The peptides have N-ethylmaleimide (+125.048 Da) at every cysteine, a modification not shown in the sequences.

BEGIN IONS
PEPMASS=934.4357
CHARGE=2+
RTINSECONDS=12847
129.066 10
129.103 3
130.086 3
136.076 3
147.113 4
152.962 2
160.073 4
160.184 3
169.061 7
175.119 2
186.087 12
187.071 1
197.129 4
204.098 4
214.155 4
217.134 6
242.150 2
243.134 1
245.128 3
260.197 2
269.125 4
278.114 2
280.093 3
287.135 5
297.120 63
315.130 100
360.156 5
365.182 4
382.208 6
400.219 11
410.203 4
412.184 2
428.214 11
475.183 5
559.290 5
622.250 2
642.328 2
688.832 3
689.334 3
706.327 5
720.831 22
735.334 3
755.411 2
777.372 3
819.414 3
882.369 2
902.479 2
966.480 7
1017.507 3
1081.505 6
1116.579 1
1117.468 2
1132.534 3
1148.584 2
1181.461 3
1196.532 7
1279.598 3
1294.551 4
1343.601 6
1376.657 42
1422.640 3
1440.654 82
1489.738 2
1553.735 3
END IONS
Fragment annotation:
147.113,y_1 +K
260.197,y_2 +I
559.290,y_4 +CA
706.327,y_5 +M(ox)
819.414,y_6 +L
966.480,y_7 +F
1081.505,y_8 +D
1196.532,y_9 +D
1343.601,y_10 +F
1440.654,y_11 +P
720.831,y_11++
1553.735,y_12 +I
777.372,y_12++
187.071,b_2 +EG
315.130,b_3 +Q
428.214,b_4 +I
129.103,y_1-H2O
130.086,y_1-NH3
642.328,y_5-CH4SO
755.411,y_6-CH4SO
902.479,y_7-CH4SO
1017.507,y_8-CH4SO
1132.534,y_9-CH4SO
1279.598,y_10-CH4SO
1376.657,y_11-CH4SO
1422.640,y_11-H2O
688.832,y_11-CH4SO++
1489.738,y_12-CH4SO
169.061,b_2-H2O
297.120,b_3-H2O
410.203,b_4-H2O
287.135,a_3
400.219,a_4
186.087,int(GQ)
214.155,int(QI-CO)
217.134,int(PF-CO)
242.150,int(QI)
245.128,int(PF)
360.156,int(PFD)
475.183,int(PFDD)
622.250,int(PFDDF)
735.334,int(PFDDFL)
689.334,y_11-CH4SO++ isotope
Leading candidate: EGQIPFDDFLM(ox)CAIK, probability 0.99
Modified residues: oxidation on M11
Formula: C84H126N18O26S2
Theoretical neutral mass: 1866.8532 Da
Precursor error: +1.9 ppm
Explained intensity: 87%
Residues whose order the peaks leave open: E1-G2, C12-A13

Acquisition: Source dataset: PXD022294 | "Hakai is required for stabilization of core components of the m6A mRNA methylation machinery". The origin of the sample is Drosophila melanogaster. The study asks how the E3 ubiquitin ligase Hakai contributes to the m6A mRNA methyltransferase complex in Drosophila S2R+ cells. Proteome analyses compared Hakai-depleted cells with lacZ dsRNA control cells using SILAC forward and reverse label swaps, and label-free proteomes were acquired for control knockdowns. Conditions of this sample: strain: S2R+; material: cells; genotype: control knockdown (lacZ dsRNA). Digestion enzyme: trypsin. Instrument: Q Exactive Plus, HCD.